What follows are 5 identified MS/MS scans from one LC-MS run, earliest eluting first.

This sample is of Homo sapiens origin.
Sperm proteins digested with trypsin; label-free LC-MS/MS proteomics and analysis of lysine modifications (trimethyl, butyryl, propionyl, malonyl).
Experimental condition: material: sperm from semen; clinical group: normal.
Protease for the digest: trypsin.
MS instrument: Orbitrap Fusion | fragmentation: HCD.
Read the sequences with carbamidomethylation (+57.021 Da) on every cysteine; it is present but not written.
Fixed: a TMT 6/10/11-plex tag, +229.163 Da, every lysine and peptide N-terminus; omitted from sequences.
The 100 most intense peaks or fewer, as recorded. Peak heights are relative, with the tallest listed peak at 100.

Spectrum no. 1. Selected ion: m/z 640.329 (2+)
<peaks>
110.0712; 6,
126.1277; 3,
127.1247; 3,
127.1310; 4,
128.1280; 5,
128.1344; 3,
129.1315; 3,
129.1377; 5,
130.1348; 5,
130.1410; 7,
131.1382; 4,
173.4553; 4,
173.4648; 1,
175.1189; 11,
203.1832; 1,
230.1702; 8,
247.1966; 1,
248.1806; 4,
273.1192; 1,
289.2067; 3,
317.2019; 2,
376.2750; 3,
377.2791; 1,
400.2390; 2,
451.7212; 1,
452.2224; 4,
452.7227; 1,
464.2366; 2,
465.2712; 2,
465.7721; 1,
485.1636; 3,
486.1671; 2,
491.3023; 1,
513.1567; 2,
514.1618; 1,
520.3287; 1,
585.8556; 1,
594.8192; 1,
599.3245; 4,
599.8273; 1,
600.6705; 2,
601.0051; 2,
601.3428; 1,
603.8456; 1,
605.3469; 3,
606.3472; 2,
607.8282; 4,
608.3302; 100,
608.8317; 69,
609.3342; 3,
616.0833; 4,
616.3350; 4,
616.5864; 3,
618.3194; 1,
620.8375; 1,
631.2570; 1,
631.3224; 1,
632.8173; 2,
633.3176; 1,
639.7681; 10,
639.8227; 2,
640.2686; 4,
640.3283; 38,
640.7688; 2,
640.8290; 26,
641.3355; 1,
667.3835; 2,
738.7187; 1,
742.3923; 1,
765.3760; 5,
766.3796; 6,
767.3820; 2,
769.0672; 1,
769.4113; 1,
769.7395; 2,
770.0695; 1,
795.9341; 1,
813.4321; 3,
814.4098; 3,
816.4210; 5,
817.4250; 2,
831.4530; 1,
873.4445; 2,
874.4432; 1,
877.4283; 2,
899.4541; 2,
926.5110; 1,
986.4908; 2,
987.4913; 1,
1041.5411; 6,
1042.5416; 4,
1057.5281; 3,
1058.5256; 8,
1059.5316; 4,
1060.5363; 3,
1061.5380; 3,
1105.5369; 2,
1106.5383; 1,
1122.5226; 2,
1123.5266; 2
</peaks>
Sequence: SM[Oxidation]PTSGALDR, 0.90
Elemental formula: C49[13C]4H91N14[15N]O19S | Protein's organism: Homo sapiens | Order not fixed by the main ion series: P3-T4, S5-A7, L8-D9
Assignments:
p-CH4SO²⁺	608.3302
p-CH4SO²⁺ 13C	608.8317
p²⁺	640.3283
p²⁺ 13C	640.8290
y1	175.1189
cleaved tag	230.1702
tag reporter	130.1410
b9-CH4SO	1041.5411
tag reporter	128.1280
tag reporter	129.1377
tag reporter	130.1348
y8	816.4210
tag reporter	131.1382
tag reporter	127.1310
b9-CH4SO 13C	1042.5416
tag reporter	129.1315
a1	289.2067
tag reporter	128.1344
tag reporter	127.1247
b7-CH4SO	813.4321
tag reporter	126.1277
p-CH4SO²⁺ 13C2	609.3342
b9	1105.5369
b2	464.2366
b1	317.2019
b7	877.4283
y9-CH4SO	899.4541
y8 13C	817.4250
b2-CH4SO	400.2390
y2-NH3	273.1192
b8-CH4SO	926.5110
b9 13C	1106.5383
y6	618.3194
p²⁺ 13C2	641.3355
p-H2O²⁺	631.3224
b6-CH4SO	742.3923

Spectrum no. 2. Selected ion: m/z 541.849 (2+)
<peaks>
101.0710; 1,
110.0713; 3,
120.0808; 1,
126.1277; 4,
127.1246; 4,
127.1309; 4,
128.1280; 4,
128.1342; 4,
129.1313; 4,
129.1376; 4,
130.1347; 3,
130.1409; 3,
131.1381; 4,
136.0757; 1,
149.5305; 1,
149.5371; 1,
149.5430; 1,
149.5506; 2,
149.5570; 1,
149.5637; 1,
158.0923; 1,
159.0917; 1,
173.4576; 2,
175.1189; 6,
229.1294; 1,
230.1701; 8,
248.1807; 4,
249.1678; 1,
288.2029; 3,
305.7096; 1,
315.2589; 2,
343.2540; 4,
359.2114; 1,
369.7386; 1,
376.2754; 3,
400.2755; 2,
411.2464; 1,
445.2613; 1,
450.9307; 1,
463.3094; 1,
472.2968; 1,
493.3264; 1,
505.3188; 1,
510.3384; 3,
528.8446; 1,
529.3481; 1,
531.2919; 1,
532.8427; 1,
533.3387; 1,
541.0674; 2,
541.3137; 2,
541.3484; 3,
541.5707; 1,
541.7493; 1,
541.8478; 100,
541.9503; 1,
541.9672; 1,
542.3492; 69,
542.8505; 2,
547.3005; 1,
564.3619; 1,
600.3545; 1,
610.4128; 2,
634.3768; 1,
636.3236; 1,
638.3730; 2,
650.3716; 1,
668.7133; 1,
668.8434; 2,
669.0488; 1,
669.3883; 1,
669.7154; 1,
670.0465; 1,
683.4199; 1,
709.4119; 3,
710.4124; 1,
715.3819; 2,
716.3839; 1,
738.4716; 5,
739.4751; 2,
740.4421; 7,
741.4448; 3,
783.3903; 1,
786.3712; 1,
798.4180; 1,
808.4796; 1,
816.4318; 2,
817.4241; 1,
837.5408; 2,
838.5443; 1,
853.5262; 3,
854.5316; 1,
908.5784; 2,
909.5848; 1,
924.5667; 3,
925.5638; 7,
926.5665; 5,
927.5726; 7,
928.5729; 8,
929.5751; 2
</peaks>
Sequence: LGPLQVAR, 0.99
Elemental formula: C46[13C]4H88N13[15N]O12 | Protein's organism: Homo sapiens | Order not fixed by the main ion series: P3-L4
Assignments:
p²⁺	541.8478
p²⁺ 13C	542.3492
cleaved tag	230.1701
y7	740.4421
y1	175.1189
b5	738.4716
tag reporter	126.1277
tag reporter	128.1342
tag reporter	127.1309
tag reporter	127.1246
b1	343.2540
tag reporter	129.1313
tag reporter	128.1280
tag reporter	129.1376
tag reporter	131.1381
tag reporter	130.1347
tag reporter	130.1409
y7 13C	741.4448
b4	610.4128
b7	908.5784
p²⁺ 13C2	542.8505
b2	400.2755
b6	837.5408
b5 13C	739.4751
a1	315.2589
y6	683.4199
b7 13C	909.5848
y2-NH3	229.1294
b6 13C	838.5443
y1-NH3	158.0923
immonium Q	101.0710
p-NH3²⁺	533.3387
p-H2O²⁺	532.8427

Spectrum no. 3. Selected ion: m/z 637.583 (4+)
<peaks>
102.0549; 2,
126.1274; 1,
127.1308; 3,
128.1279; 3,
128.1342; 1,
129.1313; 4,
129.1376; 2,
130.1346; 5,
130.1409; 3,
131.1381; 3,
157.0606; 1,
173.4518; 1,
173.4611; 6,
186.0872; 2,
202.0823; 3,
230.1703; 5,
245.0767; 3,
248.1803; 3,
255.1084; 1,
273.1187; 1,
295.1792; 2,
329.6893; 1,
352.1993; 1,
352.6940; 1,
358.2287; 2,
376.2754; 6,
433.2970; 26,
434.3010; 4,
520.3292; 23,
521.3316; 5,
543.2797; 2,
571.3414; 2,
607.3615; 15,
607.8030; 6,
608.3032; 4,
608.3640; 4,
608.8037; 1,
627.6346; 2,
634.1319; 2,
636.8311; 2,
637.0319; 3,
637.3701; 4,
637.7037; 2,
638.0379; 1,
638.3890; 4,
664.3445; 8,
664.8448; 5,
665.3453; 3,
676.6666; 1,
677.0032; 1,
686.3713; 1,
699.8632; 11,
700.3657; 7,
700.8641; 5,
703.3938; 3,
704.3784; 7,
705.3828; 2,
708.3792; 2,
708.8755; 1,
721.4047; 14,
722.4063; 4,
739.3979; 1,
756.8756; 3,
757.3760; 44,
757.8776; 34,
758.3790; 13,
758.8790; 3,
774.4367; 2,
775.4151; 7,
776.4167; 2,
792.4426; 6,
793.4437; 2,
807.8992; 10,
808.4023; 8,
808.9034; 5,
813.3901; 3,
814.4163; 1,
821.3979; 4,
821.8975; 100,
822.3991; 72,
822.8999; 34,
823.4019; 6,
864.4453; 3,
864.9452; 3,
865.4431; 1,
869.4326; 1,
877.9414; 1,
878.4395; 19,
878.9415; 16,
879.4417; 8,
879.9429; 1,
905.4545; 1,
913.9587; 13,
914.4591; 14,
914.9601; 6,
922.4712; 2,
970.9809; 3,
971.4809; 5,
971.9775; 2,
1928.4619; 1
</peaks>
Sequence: QAQQERDELADEIANSSGK, 0.99
Elemental formula: C99[13C]8H177N29[15N]2O40 | Protein's organism: Homo sapiens | Order not fixed by the main ion series: A2-D7
Assignments:
b12²⁺	821.8975
b12²⁺ 13C	822.3991
b11²⁺	757.3760
b11²⁺ 13C	757.8776
b12²⁺ 13C2	822.8999
y2	433.2970
y3	520.3292
b13²⁺	878.4395
b13²⁺ 13C	878.9415
y4	607.3615
b14²⁺ 13C	914.4591
y5	721.4047
b14²⁺	913.9587
b11²⁺ 13C2	758.3790
b10²⁺	699.8632
b9²⁺	664.3445
b13²⁺ 13C2	879.4417
y6-NH3	775.4151
b10²⁺ 13C	700.3657
y5-NH3	704.3784
b8²⁺	607.8030
b12²⁺ 13C3	823.4019
y6	792.4426
b14²⁺ 13C2	914.9601
y1	376.2754
y3 13C	521.3316
b15²⁺ 13C	971.4809
cleaved tag	230.1703
b9²⁺ 13C	664.8448
tag reporter	130.1346
b10²⁺ 13C2	700.8641
b8²⁺ 13C	608.3032
y5 13C	722.4063
y4 13C	608.3640
tag reporter	129.1313
y2 13C	434.3010
int. NS	202.0823
b15²⁺	970.9809
y5-H2O	703.3938
tag reporter	131.1381
b9²⁺ 13C2	665.3453
tag reporter	128.1279
b12-NH3²⁺	813.3901
tag reporter	127.1308
tag reporter	130.1409
int. DE	245.0767
b11²⁺ 13C3	758.8790
immonium E	102.0549
y4-H2O²⁺	295.1792
b7²⁺	543.2797
tag reporter	129.1376
y6-NH3 13C	776.4167
y6-H2O	774.4367
y6 13C	793.4437
y5-NH3 13C	705.3828
b15²⁺ 13C2	971.9775
int. AN	186.0872
b1	358.2287
b13²⁺ 13C3	879.9429
tag reporter	128.1342
y5-H2O²⁺	352.1993
tag reporter	126.1274
int. ANS	273.1187
b8²⁺ 13C2	608.8037
y5-NH3²⁺	352.6940
b13-H2O²⁺	869.4326
int. ANS-H2O	255.1084

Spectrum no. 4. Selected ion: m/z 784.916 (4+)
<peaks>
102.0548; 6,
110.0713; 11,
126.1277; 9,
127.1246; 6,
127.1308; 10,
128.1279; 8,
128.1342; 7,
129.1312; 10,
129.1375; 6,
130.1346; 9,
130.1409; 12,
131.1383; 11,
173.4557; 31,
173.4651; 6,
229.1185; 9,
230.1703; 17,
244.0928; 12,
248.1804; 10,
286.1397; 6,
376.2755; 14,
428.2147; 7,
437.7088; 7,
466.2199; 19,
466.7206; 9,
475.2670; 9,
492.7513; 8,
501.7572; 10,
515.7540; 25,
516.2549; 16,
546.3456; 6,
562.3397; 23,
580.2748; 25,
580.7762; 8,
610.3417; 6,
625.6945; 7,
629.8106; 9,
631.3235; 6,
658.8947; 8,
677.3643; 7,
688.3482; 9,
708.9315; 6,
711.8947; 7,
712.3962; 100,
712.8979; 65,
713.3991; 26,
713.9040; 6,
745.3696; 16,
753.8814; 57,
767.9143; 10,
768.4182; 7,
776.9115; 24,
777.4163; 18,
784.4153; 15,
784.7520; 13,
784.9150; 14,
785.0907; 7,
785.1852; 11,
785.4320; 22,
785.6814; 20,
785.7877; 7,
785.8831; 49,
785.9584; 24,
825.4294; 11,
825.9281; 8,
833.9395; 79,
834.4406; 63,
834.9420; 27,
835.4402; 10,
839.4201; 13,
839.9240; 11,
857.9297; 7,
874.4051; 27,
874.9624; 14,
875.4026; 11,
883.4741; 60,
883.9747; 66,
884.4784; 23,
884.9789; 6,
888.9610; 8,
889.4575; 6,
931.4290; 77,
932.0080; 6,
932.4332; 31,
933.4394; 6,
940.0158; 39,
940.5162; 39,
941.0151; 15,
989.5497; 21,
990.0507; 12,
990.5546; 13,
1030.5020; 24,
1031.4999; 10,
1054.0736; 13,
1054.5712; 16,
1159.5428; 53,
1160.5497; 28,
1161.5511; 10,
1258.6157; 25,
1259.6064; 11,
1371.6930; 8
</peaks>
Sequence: NETGGGEGVEVLVNEPYEKDGEK, 0.99
Elemental formula: C127[13C]12H221N30[15N]3O48 | Protein's organism: Homo sapiens | Order not fixed by the main ion series: N1-G4, P16-K19, G21-E22
Assignments:
y8²⁺	712.3962
y10²⁺	833.9395
b8	931.4290
y11²⁺ 13C	883.9747
y8²⁺ 13C	712.8979
y10²⁺ 13C	834.4406
y11²⁺	883.4741
b10	1159.5428
y12²⁺	940.0158
y12²⁺ 13C	940.5162
b8 13C	932.4332
b10 13C	1160.5497
y10²⁺ 13C2	834.9420
b7	874.4051
y8²⁺ 13C2	713.3991
b11	1258.6157
b9	1030.5020
y9²⁺	776.9115
y3	562.3397
y11²⁺ 13C2	884.4784
y13²⁺	989.5497
y9²⁺ 13C	777.4163
cleaved tag	230.1703
b6	745.3696
y14²⁺ 13C	1054.5712
y12²⁺ 13C2	941.0151
y1	376.2755
y11-NH3²⁺	874.9624
p⁴⁺	784.9150
y13²⁺ 13C2	990.5546
y14²⁺	1054.0736
tag reporter	130.1409
y13²⁺ 13C	990.0507
int. NE	244.0928
y10-NH3²⁺	825.4294
tag reporter	131.1383
b7 13C	875.4026
b10 13C2	1161.5511
y9-H2O²⁺	767.9143
b9 13C	1031.4999
y10²⁺ 13C3	835.4402
tag reporter	129.1312
tag reporter	127.1308
b5	688.3482
y8³⁺	475.2670
tag reporter	130.1346
int. VE	229.1185
tag reporter	126.1277
b12	1371.6930
tag reporter	128.1279
y10-NH3²⁺ 13C	825.9281
y9-H2O²⁺ 13C	768.4182
tag reporter	128.1342
y4	677.3643
y8²⁺ 13C3	713.9040
b8 13C2	933.4394
y11²⁺ 13C3	884.9789
tag reporter	127.1246
tag reporter	129.1375
immonium E	102.0548
b4	631.3235
int. EGV	286.1397

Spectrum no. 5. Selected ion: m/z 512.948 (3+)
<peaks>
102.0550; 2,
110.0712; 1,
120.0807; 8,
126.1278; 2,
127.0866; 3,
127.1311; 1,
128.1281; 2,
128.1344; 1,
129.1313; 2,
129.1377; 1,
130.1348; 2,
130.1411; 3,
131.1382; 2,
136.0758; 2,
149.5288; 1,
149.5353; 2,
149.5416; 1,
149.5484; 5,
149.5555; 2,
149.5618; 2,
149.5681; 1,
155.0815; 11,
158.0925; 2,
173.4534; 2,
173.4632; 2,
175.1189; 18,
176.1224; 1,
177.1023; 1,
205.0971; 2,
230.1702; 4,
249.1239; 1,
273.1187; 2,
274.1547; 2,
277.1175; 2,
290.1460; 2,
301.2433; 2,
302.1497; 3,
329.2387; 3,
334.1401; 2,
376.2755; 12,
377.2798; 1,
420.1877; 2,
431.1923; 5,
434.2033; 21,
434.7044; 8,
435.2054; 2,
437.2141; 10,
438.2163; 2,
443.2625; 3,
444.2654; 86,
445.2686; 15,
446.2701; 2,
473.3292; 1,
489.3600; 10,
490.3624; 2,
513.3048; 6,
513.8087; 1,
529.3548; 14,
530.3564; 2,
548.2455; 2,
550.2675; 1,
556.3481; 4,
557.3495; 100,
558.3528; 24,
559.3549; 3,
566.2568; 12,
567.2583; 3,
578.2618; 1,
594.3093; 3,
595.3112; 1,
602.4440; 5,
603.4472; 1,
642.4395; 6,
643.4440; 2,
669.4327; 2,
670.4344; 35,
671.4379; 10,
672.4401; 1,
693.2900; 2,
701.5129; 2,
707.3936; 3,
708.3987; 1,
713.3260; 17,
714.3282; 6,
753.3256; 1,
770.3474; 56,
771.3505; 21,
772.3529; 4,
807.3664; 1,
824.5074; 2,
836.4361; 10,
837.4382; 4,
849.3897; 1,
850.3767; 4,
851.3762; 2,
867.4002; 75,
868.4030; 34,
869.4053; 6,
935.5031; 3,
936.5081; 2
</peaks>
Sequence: VDIIPGFEFDR, 0.99
Elemental formula: C69[13C]4H110N15[15N]O20 | Protein's organism: Homo sapiens | Order not fixed by the main ion series: none
Assignments:
b3	557.3495
b2	444.2654
y7	867.4002
y6	770.3474
b4	670.4344
y7 13C	868.4030
b3 13C	558.3528
y7²⁺	434.2033
y6 13C	771.3505
y1	175.1189
y5	713.3260
b2 13C	445.2686
a3	529.3548
y4	566.2568
int. PG	155.0815
y3	437.2141
b4 13C	671.4379
y7²⁺ 13C	434.7044
immonium F	120.0807
a4	642.4395
y7 13C2	869.4053
y5 13C	714.3282
int. PGFE	431.1923
y7-NH3	850.3767
cleaved tag	230.1702
y6 13C2	772.3529
int. PGF	302.1497
int. PG-CO	127.0866
b3 13C2	559.3549
y4 13C	567.2583
b1	329.2387
tag reporter	130.1411
b6	824.5074
a3 13C	530.3564
a4 13C	643.4440
tag reporter	129.1313
y3-NH3	420.1877
int. FE	277.1175
y2-NH3	273.1187
tag reporter	130.1348
int. PGFEFD	693.2900
tag reporter	126.1278
int. GF	205.0971
y3 13C	438.2163
int. GFE	334.1401
tag reporter	128.1281
y7²⁺ 13C2	435.2054
y4-H2O	548.2455
y7-NH3 13C	851.3762
a1	301.2433
y2	290.1460
immonium E	102.0550
b2 13C2	446.2701
tag reporter	131.1382
y1-NH3	158.0925
tag reporter	127.1311
tag reporter	128.1344
y6-NH3	753.3256
tag reporter	129.1377
y7-H2O	849.3897
b4 13C2	672.4401
int. PGFEF	578.2618
int. GF-CO	177.1023
int. FE-CO	249.1239
y1 13C	176.1224
Probable co-eluting peptide: NSYLEVLLK (3+, m/z 512.99): y1 376.2755, y2 489.3600, b3 594.3093, y3 602.4440, y4 701.5129, b4 707.3936, b5 836.4361, b6 935.5031